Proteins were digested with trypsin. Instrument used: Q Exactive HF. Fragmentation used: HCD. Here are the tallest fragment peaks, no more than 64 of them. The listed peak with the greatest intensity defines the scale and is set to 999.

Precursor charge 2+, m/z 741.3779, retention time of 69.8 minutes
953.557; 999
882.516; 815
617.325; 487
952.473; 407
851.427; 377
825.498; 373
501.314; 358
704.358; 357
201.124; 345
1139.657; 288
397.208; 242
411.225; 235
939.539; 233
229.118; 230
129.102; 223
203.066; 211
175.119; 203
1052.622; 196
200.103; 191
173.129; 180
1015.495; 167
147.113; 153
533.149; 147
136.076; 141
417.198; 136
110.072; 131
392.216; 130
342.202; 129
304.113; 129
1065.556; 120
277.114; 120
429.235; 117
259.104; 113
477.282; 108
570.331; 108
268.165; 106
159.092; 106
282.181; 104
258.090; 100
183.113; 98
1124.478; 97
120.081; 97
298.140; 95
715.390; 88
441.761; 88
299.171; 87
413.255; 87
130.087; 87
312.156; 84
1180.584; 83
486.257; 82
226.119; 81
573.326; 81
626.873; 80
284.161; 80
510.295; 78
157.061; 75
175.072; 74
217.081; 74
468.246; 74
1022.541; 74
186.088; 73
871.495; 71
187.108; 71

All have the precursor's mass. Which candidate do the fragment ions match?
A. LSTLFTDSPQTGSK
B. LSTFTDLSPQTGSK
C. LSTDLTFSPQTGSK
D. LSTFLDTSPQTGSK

C, sequence LSTDLTFSPQTGSK.

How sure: high, 99%
Fragment assignments: Imm-F at 120.081, y1-H2O at 129.102, y1-NH3 at 130.087, y1 at 147.113, a2 at 173.129, b2-H2O at 183.113, b2 at 201.124, b3-H2O at 284.161, int(STD) at 304.113, y4 at 392.216, b4 at 417.198, y6 at 617.325, y7 at 704.358, y8 at 851.427, y9 at 952.473, y10 at 1065.556, y11 at 1180.584